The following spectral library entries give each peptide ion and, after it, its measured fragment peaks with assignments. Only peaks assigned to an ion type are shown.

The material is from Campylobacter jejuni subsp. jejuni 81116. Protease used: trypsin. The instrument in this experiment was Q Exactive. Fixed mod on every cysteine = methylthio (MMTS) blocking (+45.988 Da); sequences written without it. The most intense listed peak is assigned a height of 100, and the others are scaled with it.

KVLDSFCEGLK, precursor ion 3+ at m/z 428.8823
MZ 120.0809; I 100; assignment imm. F,
MZ 129.1013; I 24; assignment y1-H2O,
MZ 130.0844; I 12; assignment y1-NH3,
MZ 143.1172; I 5; assignment internal-GL-CO,
MZ 147.1126; I 18; assignment y1,
MZ 171.1117; I 6; assignment internal-GL,
MZ 200.1739; I 3; assignment a2,
MZ 203.0649; I 3; assignment internal-DS,
MZ 260.1963; I 4; assignment y2,
MZ 279.0475; I 10; assignment internal-CE,
MZ 317.2171; I 14; assignment y3,
MZ 336.0676; I 18; assignment internal-CEG,
MZ 446.2605; I 8; assignment y4,
MZ 456.2836; I 5; assignment b4,
MZ 515.3185; I 3; assignment a5,
MZ 525.3021; I 5; assignment b5-H2O,
MZ 543.3134; I 7; assignment b5,
MZ 595.2574; I 23; assignment y5,
MZ 690.3817; I 2; assignment b6,
MZ 742.3268; I 2; assignment y6
Confidence: high

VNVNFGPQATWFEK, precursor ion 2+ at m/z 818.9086
MZ 101.0713; I 4; assignment imm. Q,
MZ 120.0809; I 21; assignment imm. F,
MZ 147.1128; I 9; assignment y1,
MZ 159.0914; I 4; assignment imm. W,
MZ 186.1229; I 23; assignment a2,
MZ 214.1187; I 100; assignment b2,
MZ 226.1185; I 11; assignment internal-PQ,
MZ 234.1239; I 7; assignment internal-NF-CO,
MZ 258.1447; I 8; assignment y2-H2O,
MZ 262.1187; I 9; assignment internal-NF,
MZ 276.1545; I 9; assignment y2,
MZ 283.1400; I 5; assignment internal-GPQ,
MZ 297.1559; I 5; assignment internal-PQA,
MZ 313.1851; I 13; assignment b3,
MZ 328.1619; I 8; assignment internal-NVN,
MZ 361.1879; I 5; assignment internal-VNF,
MZ 398.2047; I 4; assignment internal-PQAT,
MZ 410.2049; I 5; assignment b4-NH3,
MZ 423.2235; I 14; assignment y3,
MZ 427.2310; I 5; assignment b4,
MZ 455.2261; I 3; assignment y7²⁺,
MZ 475.2298; I 4; assignment internal-NVNF,
MZ 495.2394; I 3; assignment y8-NH3²⁺,
MZ 503.7531; I 7; assignment y8²⁺,
MZ 557.2762; I 3; assignment b5-NH3,
MZ 574.3007; I 5; assignment b5,
MZ 584.2839; I 4; assignment internal-PQATW,
MZ 609.3031; I 22; assignment y4,
MZ 614.2938; I 3; assignment b6-NH3,
MZ 710.3513; I 18; assignment y5,
MZ 781.3885; I 13; assignment y6,
MZ 892.4251; I 3; assignment y7-NH3,
MZ 909.4432; I 3; assignment y7,
MZ 1006.4985; I 28; assignment y8,
MZ 1045.5027; I 3; assignment y9-H2O,
MZ 1063.5206; I 47; assignment y9,
MZ 1210.5872; I 21; assignment y10,
MZ 1307.6017; I 6; assignment y11-NH3,
MZ 1324.6323; I 21; assignment y11,
MZ 1423.6948; I 6; assignment y12
Confidence: high